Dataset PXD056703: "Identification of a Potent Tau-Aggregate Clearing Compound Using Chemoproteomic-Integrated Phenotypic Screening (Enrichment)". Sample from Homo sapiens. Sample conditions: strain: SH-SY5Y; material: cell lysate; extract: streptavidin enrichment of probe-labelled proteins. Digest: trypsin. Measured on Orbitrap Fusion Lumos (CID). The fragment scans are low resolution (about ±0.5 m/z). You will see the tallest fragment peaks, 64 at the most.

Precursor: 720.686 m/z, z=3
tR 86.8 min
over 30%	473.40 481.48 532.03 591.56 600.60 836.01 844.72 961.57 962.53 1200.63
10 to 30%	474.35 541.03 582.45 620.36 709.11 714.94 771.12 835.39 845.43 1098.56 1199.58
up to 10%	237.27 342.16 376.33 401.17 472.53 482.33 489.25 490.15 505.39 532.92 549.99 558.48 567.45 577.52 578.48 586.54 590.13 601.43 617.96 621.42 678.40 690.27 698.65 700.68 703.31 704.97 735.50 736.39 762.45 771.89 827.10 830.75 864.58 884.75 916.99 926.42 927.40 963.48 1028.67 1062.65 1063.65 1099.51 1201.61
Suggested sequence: REDGGYTFTATPEDFPK(+229.16)
Assignment confidence: 0.99
Formula: C94[13C]4H143N22[15N]O32
Calculated monoisotopic mass: 2159.0374 Da
Backbone bonds with an ion: 11 of 16
From protein: Transducin beta-like protein 2 (TBL2, Q9Y4P3)
Position in protein: 169-185
Neutral mass: 2159.036 Da
Marked peaks:
- y2^2+, 237.27
- y1, 376.33
- b3, 401.17
- y2, 473.40
- y2 M+1, 474.35
- y6^2+, 481.48
- y7^2+, 532.03
- b10-H2O^2+, 541.03
- b10^2+, 549.99
- y8^2+, 567.45
- b11-H2O^2+, 591.56
- b11^2+, 600.60
- y9^2+, 617.96
- y3, 620.36
- y3 M+1, 621.42
- b6, 678.40
- p-H2O^3+, 714.94
- y4, 735.50
- b14^2+, 771.12
- b15-H2O^2+, 835.39
- b15^2+, 844.72
- y5, 864.58
- b8, 926.42
- y6, 961.57
- y6 M+1, 962.53
- y7, 1062.65
- y7 M+1, 1063.65
- b10, 1098.56
- b10 M+1, 1099.51
- b11, 1199.58